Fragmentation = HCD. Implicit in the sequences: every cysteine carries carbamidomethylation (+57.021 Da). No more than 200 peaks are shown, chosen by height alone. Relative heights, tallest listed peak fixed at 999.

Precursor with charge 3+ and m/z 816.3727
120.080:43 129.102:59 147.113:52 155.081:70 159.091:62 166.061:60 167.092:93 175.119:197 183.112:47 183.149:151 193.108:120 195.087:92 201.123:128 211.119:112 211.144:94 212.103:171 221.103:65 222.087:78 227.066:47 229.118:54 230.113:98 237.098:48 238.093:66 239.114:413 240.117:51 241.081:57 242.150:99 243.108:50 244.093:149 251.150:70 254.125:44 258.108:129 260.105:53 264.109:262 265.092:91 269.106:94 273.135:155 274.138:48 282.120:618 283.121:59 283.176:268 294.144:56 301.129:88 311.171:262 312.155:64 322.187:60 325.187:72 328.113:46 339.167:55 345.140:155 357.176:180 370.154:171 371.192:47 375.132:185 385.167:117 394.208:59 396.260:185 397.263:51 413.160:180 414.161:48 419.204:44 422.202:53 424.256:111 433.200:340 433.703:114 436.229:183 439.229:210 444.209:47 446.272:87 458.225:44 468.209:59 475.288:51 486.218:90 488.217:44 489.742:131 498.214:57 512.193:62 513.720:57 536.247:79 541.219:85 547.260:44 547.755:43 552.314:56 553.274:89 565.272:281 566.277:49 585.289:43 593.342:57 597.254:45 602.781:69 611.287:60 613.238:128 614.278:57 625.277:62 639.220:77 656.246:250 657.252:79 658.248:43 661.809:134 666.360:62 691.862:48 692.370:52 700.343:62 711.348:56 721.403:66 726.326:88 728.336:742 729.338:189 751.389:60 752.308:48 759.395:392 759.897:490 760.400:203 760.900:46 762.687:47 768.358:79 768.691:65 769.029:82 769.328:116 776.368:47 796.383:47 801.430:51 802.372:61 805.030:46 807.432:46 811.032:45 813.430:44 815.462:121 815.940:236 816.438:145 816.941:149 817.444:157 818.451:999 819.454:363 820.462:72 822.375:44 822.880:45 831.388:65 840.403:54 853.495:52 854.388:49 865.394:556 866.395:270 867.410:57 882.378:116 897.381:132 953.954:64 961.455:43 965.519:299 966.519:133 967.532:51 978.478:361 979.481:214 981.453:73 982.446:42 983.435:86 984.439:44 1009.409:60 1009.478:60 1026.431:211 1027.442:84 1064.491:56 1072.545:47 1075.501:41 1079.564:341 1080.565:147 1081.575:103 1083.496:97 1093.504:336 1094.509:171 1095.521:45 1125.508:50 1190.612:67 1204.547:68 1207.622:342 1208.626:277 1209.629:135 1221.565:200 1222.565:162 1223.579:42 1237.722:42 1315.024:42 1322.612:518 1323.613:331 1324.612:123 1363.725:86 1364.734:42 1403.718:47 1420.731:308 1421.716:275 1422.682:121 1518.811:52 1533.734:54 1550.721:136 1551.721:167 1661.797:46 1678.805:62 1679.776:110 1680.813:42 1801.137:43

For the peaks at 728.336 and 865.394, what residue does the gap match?
Taking the difference yields 137.058, in agreement with histidine (H), residue mass 137.059.

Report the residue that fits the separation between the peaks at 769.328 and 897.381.
Delta = 128.053; match: glutamine (Q) (residue mass 128.059).

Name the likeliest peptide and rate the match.
[Carbamyl]-THMQDLQEVTQDLHYENFR
Certainty: high
Not ruled out: n/a

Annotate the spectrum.
120.080 -> immonium F, 175.119 -> y1, 183.112 -> VT-H2O internal, 201.123 -> VT internal, 212.103 -> TQ-H2O internal, 229.118 -> DL internal, 230.113 -> TQ internal, 242.150 -> LQ internal, 244.093 -> QD internal, 251.150 -> LH internal, 254.125 -> a2, 258.108 -> QE internal, 260.105 -> MQ internal, 264.109 -> b2-H2O, 269.106 -> HM internal, 273.135 -> HY-CO internal, 274.138 -> HY-CO internal iso1, 282.120 -> b2, 283.121 -> b2 iso1, 301.129 -> HY internal, 322.187 -> y2, 345.140 -> TQD internal, 357.176 -> QDL internal, 371.192 -> LQE internal, 375.132 -> MQD internal, 385.167 -> b6²⁺, 413.160 -> b3, 414.161 -> b3 iso1, 419.204 -> y3-NH3, 433.200 -> y6²⁺, 433.703 -> y6²⁺ iso1, 436.229 -> y3, 444.209 -> VTQD internal, 458.225 -> QEVT internal, 486.218 -> DLQE internal, 488.217 -> MQDL internal, 489.742 -> y7²⁺, 512.193 -> HMQD internal, 513.720 -> b8²⁺, 541.219 -> b4, 547.260 -> y8²⁺, 565.272 -> y4, 566.277 -> y4 iso1, 611.287 -> y9²⁺, 639.220 -> b5-NH3, 656.246 -> b5, 657.252 -> b5 iso1, 661.809 -> y10²⁺, 711.348 -> y11²⁺, 728.336 -> y5, 729.338 -> y5 iso1, 752.308 -> b6-NH3, 768.358 -> y18³⁺, 768.691 -> y18³⁺ iso1, 769.029 -> y18³⁺ iso2, 769.328 -> b6, 831.388 -> y13-NH3²⁺, 865.394 -> y6, 866.395 -> y6 iso1, 897.381 -> b7, 953.954 -> y15²⁺, 961.455 -> y7-NH3, 978.478 -> y7, 979.481 -> y7 iso1, 1009.409 -> b8-NH3, 1026.431 -> b8, 1027.442 -> b8 iso1, 1075.501 -> y8-H2O, 1083.496 -> y17²⁺, 1093.504 -> y8, 1094.509 -> y8 iso1, 1095.521 -> y8 iso2, 1125.508 -> b9, 1204.547 -> y9-NH3, 1221.565 -> y9, 1222.565 -> y9 iso1, 1223.579 -> y9 iso2, 1322.612 -> y10, 1323.613 -> y10 iso1, 1324.612 -> y10 iso2, 1550.721 -> y12, 1551.721 -> y12 iso1